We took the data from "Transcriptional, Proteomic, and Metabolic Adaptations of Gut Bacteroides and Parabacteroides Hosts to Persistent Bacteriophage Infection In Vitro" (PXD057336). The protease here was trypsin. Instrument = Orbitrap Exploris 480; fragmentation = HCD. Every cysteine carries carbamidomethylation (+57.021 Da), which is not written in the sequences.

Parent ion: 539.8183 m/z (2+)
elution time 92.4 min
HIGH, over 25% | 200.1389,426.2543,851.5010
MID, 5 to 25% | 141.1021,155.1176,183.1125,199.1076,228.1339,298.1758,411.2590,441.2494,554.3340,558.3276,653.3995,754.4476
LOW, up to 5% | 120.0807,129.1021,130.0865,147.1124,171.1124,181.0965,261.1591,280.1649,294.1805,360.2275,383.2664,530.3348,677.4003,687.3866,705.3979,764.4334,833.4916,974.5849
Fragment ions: 120.0807: immonium F | 129.1021: y1-H2O | 130.0865: y1-NH3 | 147.1124: y1 | 171.1124: internal PT-CO | 181.0965: internal PT-H2O | 199.1076: internal PT | 200.1389: a2 | 228.1339: b2 | 261.1591: internal LF | 280.1649: internal PTV-H2O | 294.1805: y2 | 298.1758: internal PTV | 360.2275: internal VLF | 411.2590: internal IPTV | 426.2543: y7²⁺ | 441.2494: y3 | 554.3340: y4 | 558.3276: internal PTVLF | 653.3995: y5 | 705.3979: internal PTVLFF | 754.4476: y6 | 833.4916: y7-H2O | 851.5010: y7
Hits:
- NIPTVLFFK 99%
Formula: C54H83N11O12 | Monoisotopic mass: 1077.6223 Da | Error: -0.2 ppm | Neutral mass: 1077.622 Da | Order not shown by the fragments: N1-I2